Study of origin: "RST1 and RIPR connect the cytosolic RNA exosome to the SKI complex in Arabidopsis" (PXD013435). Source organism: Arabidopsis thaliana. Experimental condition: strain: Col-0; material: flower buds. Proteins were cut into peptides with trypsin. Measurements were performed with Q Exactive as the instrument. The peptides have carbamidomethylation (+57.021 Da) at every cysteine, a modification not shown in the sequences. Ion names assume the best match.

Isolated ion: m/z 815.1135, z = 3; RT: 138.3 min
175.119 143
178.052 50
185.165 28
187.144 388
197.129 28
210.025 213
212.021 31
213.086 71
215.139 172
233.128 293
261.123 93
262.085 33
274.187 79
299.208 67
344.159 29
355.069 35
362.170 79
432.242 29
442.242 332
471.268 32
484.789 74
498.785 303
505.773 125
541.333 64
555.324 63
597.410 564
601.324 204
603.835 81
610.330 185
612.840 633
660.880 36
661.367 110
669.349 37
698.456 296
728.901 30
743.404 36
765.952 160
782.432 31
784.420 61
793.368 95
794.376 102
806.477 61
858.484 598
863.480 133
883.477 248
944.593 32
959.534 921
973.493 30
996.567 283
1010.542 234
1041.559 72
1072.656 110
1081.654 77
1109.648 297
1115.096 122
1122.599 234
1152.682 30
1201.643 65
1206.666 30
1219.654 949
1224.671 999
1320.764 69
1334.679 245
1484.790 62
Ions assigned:
- 175.119: y1
- 274.187: y2
- 597.410: y5
- 299.208: y5++
- 698.456: y6
- 858.484: y7
- 959.534: y8
- 1122.599: y9
- 1219.654: y10
- 610.330: y10++
- 1334.679: y11
- 1041.559: y17++
- 1115.096: y18++
- 215.139: b2
- 883.477: b7
- 442.242: b7++
- 996.567: b8
- 498.785: b8++
- 1109.648: b9
- 555.324: b9++
- 1224.671: b10
- 612.840: b10++
- 661.367: b11++
- 1484.790: b12
- 471.268: y8-H2O++
- 1201.643: y10-H2O
- 601.324: y10-H2O++
- 197.129: b2-H2O
- 1206.666: b10-H2O
- 603.835: b10-H2O++
- 784.420: b13-H2O++
- 187.144: a2
- 1081.654: a9
- 213.086: int. DP
- 233.128: int. PY-CO
- 261.123: int. PY
- 262.085: int. TC
- 344.159: int. PYT-H2O
- 362.170: int. PYT
Likeliest peptide: TLFHRLDLIDPYTCTPLIVR - very high, 99%
Formula: C112H179N29O30S | Calculated monoisotopic mass: 2442.3093 Da | Mass error: +3.8 ppm | Backbone bonds with an ion: 13 of 19 | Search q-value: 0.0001 | Precursor neutral mass: 2442.319 Da | Stretches of unproven order: T1-L2, H4-D7, P16-I18